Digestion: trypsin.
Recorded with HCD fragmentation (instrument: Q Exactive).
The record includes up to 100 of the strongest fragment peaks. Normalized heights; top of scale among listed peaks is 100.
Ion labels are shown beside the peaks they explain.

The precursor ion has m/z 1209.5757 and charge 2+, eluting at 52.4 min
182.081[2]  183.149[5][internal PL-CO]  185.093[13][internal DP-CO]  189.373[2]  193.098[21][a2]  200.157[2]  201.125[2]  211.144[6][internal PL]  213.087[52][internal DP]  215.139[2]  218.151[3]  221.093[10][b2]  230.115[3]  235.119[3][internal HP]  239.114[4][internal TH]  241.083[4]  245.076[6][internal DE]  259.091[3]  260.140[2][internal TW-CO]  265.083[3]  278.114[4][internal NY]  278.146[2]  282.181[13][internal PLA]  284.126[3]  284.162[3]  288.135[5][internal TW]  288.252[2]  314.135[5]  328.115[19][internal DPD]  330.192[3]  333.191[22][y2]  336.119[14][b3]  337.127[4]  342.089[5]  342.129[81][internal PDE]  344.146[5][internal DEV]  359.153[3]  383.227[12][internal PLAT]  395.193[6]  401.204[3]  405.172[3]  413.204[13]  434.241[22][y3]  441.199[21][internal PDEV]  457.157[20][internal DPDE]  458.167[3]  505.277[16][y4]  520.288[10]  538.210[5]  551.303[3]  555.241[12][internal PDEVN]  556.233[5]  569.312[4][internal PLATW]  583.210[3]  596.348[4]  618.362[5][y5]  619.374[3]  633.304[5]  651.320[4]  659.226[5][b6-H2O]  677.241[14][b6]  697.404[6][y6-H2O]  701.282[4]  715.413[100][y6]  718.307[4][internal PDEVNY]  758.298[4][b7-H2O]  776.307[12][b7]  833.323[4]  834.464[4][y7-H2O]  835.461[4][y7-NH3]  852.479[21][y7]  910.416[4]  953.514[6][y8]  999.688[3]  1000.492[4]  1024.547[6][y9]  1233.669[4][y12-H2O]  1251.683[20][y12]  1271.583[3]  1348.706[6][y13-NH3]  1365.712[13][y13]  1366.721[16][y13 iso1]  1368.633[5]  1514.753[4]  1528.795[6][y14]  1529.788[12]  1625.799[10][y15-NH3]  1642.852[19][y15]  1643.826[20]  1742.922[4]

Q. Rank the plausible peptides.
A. GYDPDEVNYNGGLATHPLATWK (very high)

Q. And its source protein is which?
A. Uncharacterized protein (LMXM_06_0270, E9AKQ5), residues 32 to 53.

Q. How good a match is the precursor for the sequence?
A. The calculated m/z equals 1209.5717; accordingly, the error equals +3.3 ppm.

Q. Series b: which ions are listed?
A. b2, b3, b6 and b7.